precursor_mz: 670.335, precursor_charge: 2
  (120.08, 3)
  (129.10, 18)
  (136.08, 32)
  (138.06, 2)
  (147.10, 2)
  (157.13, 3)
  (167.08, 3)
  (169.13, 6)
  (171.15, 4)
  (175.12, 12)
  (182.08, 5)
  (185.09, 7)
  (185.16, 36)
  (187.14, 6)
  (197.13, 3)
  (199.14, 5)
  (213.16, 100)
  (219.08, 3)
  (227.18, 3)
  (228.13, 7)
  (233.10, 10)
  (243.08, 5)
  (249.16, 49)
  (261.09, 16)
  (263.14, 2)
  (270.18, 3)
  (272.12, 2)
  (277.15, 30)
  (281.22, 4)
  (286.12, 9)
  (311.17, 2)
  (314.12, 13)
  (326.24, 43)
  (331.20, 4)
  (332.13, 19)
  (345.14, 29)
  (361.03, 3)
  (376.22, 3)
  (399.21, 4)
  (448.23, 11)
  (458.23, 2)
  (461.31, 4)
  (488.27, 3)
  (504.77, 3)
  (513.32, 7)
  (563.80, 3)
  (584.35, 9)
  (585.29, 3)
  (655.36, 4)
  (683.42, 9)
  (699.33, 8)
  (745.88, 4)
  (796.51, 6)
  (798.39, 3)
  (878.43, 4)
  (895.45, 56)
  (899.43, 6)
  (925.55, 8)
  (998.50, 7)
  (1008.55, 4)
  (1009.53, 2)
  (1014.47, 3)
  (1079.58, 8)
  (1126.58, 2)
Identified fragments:
175.12: y1
233.10: a2
243.08: b2-H2O
261.09: b2
311.17: int PVN
314.12: b3-H2O
332.13: b3
399.21: y3
448.23: y7 2+
504.77: y8 2+
585.29: y4
699.33: y5
798.39: y6
878.43: y7-NH3
895.45: y7
1008.55: y8
1079.58: y9
Suggested sequence: EMALPVNWSHR
How sure: 99%
Close rivals: n/a
Modified residues: none; Formula: C59H90N18O16S; Explained intensity: 26%; Protein match: Flagellar radial spoke protein 6 (RSP6, Q01657); Residues: 292-302

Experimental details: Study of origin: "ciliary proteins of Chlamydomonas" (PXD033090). Organism: Chlamydomonas reinhardtii. Experimental condition: strain: 21gr (CC-1690, mt+); genotype: wild type; material: cilia. The protein sample was treated with trypsin for digestion. Mass spectrometer: Q Exactive HF. Fragmentation method: HCD.